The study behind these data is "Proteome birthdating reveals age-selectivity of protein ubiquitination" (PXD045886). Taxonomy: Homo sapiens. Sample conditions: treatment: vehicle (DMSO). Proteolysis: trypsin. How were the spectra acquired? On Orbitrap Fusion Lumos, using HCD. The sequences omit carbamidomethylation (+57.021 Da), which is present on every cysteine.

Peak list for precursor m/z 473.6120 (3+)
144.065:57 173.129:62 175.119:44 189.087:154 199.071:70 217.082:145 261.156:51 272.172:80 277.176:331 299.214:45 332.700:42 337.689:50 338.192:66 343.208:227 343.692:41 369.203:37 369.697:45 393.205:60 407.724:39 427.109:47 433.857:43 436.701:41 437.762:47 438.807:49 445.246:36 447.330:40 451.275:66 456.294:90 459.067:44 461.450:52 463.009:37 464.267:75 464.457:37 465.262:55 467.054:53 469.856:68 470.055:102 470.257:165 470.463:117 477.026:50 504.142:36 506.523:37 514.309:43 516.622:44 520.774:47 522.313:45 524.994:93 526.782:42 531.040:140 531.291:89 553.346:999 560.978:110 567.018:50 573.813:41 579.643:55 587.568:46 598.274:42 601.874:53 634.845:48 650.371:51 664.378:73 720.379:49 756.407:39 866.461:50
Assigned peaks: nothing assigned
Peptide candidates: none found